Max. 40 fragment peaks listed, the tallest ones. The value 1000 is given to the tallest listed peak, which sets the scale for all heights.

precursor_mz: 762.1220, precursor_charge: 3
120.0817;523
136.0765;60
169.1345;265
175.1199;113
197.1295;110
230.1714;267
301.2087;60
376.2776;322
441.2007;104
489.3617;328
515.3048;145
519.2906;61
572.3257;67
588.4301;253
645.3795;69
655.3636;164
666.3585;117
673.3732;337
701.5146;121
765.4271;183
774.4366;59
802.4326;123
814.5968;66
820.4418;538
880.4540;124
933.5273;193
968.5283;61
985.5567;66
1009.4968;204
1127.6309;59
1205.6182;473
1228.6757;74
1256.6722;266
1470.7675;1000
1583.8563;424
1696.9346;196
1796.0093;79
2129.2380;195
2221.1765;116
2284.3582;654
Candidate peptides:
* [TMT6plex]-DIERLEAAEVDLLVLK[TMT6plex] - 99%
Formula: C97[13C]8H180N22[15N]2O31 | Calculated monoisotopic mass: 2283.3455 Da | Precursor error: -0.6 ppm | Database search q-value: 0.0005 | Protein's organism: Cupriavidus necator | Order not shown by the fragments: D1-E6, V10-D11
Peak assignments:
230.1714 tag ion
376.2776 y1
489.3617 y2
588.4301 y3
701.5146 y4
814.5968 y5
968.5283 b6-NH3
985.5567 b6
1127.6309 b8
1228.6757 a9
1256.6722 b9
1470.7675 b11
1583.8563 b12
1696.9346 b13
1796.0093 b14
2284.3582 parent

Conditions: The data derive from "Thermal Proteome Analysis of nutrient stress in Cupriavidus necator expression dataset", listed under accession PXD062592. Sample: Cupriavidus necator H16. Recorded for this sample: strain: H16; material: cells. Digestion enzyme: trypsin. Recorded on Q Exactive. Fragment m/z values are singly charged equivalents where a charge could be assigned, and as recorded otherwise.